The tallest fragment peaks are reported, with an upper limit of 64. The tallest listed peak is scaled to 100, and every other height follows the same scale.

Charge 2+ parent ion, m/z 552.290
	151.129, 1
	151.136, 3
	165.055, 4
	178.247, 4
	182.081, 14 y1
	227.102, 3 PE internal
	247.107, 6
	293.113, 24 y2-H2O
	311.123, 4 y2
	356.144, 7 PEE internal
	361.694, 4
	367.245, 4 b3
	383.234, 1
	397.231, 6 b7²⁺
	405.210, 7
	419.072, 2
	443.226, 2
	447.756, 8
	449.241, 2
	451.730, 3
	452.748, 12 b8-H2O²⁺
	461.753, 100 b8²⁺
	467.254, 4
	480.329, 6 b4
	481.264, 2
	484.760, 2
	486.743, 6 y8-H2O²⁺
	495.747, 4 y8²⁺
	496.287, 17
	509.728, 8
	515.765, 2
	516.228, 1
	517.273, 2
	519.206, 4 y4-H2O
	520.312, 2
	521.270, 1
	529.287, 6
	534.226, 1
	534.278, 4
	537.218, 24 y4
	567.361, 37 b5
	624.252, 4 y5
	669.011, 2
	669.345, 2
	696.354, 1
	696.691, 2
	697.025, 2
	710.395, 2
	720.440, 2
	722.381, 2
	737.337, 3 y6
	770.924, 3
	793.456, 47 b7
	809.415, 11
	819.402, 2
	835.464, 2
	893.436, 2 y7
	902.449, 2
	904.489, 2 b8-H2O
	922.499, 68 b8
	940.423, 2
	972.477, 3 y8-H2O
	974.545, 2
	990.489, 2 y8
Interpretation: LPRISPEEY (high)
PTMs: none | Formula: C50H78N12O16 | Calculated mass: 1102.5659 Da | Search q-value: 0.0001 | Measured neutral mass: 1102.565 Da

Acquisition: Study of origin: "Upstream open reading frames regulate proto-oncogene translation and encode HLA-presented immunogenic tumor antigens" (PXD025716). Sample from Homo sapiens. Sample conditions: material: CD34-enriched hematopoietic progenitor cells from mobilized blood; clinical group: benign (no hematological malignancy); extract: HLA class I peptides (W6/32 immunoaffinity); method: nano-LC-MS/MS, Orbitrap Fusion Lumos, CID, positive. Protease treatment was omitted before the peptides were measured. MS2 fragmentation method: CID.